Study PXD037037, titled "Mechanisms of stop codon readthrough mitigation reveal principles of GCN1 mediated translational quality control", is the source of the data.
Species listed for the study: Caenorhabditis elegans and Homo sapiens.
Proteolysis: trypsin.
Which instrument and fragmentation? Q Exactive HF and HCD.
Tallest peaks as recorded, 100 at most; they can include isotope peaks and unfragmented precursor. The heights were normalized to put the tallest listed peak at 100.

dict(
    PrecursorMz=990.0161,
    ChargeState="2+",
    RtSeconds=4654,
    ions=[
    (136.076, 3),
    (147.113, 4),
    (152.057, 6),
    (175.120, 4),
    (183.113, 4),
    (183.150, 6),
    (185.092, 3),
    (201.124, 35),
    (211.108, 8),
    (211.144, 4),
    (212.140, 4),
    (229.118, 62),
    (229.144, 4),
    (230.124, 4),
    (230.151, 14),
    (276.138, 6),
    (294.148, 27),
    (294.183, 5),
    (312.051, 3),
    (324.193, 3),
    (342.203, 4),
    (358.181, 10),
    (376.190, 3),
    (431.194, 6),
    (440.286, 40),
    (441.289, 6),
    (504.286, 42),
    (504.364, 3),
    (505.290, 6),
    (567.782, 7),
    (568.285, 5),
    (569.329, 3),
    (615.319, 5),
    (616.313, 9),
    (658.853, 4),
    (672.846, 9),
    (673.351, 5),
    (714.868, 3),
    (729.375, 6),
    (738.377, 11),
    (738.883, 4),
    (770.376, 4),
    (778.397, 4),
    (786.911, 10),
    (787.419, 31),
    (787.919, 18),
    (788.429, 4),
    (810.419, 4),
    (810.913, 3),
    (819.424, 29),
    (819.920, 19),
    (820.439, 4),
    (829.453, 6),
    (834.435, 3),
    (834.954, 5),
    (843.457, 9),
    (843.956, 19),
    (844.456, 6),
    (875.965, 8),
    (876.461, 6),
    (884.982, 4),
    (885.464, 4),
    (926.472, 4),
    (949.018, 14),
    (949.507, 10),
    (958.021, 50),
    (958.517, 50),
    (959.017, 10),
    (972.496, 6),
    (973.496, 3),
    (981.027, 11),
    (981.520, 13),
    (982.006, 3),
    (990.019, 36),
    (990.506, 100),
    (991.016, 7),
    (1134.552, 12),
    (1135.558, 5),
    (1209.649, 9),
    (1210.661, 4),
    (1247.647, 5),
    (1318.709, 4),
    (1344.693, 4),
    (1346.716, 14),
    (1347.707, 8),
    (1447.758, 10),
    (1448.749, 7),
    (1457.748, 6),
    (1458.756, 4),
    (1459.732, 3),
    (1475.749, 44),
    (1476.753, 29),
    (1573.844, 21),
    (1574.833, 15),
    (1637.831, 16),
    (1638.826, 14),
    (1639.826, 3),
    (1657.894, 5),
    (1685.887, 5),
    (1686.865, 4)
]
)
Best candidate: EVLPSGELRVEHEPIM(+15.99)K
Probability: 99%
Mass error: -0.9 ppm; Backbone bonds with an ion: 8 of 16; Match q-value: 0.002; From protein: Mitochondrial import inner membrane translocase subunit Tim21 (CELE_F32A11.1, O62198); Protein positions: 89-105; Order taken from the database: E1-V2, P4-E11
What each peak is: 147.113 y1, 294.148 y2, 504.286 y4, 1637.831 y14, 819.424 y14++, 875.965 y15++, 229.118 b2, 342.203 b3, 1209.649 b11, 1346.716 b12, 1475.749 b13, 738.377 b13++, 786.911 b14++, 1685.887 b15, 843.457 b15++, 230.151 y2-CH4SO, 276.138 y2-H2O, 440.286 y4-CH4SO, 569.329 y5-CH4SO, 615.319 y5-H2O, 1573.844 y14-CH4SO, 787.419 y14-CH4SO++, 810.419 y14-H2O++, 211.108 b2-H2O, 324.193 b3-H2O, 1457.748 b13-H2O, 729.375 b13-H2O++, 778.397 b14-NH3++, 834.435 b15-H2O++, 201.124 a2, 1318.709 a12, 1447.758 a13, 1657.894 a15, 958.021 precursor-CH4SO++, 990.019 precursor++, 183.150 int. LP-CO, 185.092 int. PS, 211.144 int. LP, 358.181 int. PIM(+15.99), 230.124 b2 13C, 441.289 y4-CH4SO 13C, 505.290 y4 13C, 738.883 b13++ 13C, 787.919 y14-CH4SO++ 13C, 819.920 y14++ 13C, 876.461 y15++ 13C, 958.517 precursor-CH4SO++ 13C, 959.017 precursor-CH4SO++ 13C2, 1210.661 b11 13C, 1448.749 a13 13C, 1458.756 b13-H2O 13C, 1476.753 b13 13C, 1638.826 y14 13C, 1639.826 y14 13C2